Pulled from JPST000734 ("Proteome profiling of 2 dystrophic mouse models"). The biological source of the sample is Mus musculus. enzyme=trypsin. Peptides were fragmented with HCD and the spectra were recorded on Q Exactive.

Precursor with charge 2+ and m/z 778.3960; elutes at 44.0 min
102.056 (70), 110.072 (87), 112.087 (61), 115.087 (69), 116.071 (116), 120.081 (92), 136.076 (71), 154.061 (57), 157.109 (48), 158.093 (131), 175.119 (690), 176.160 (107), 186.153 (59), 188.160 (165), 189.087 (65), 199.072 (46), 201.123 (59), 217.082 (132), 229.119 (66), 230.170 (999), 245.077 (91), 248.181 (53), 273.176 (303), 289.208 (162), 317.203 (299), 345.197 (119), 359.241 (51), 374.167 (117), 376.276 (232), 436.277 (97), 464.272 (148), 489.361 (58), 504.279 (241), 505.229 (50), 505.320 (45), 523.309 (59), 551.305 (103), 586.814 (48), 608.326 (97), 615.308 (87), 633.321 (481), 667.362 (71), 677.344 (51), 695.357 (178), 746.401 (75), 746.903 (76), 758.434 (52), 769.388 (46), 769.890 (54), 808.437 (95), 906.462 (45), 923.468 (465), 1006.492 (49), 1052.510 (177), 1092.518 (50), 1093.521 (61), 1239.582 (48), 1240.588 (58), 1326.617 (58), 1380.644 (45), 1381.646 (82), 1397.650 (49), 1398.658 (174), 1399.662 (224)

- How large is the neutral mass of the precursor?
  The value is 1554.777 Da, the product of (m/z − 1.00728) and 2.

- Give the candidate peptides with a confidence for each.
  [TMT6plex]-SFSGSLDELSER, 0.99

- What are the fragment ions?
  {"imm E": 102.056, "imm R-NH3": 112.087, "imm F": 120.081, "y1-H2O": 157.109, "y1-NH3": 158.093, "y1": 175.119, "internal SE-CO": 189.087, "internal SE-H2O": 199.072, "internal SL": 201.123, "internal SE": 217.082, "internal LD": 229.119, "tag ion": 230.170, "internal DE": 245.077, "a1": 289.208, "b1": 317.203, "y3-NH3": 374.167, "a2": 436.277, "b2": 464.272, "y4": 504.279, "a3": 523.309, "b3": 551.305, "b4": 608.326, "y5-H2O": 615.308, "y5": 633.321, "a5": 667.362, "b5-H2O": 677.344, "b5": 695.357, "parent-H2O++": 769.388, "parent-H2O++ isotope": 769.890, "b6": 808.437, "b7": 923.468, "b8": 1052.510, "y10": 1092.518, "y10 isotope": 1093.521, "y11": 1239.582, "y11 isotope": 1240.588}

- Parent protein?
  Fibrinogen alpha chain (Fga, E9PV24), residues 449 to 460; the same sequence is also encoded elsewhere (other genes: 1).

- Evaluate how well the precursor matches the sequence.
  Since the calculated m/z is 778.3937, the error works out to +2.9 ppm.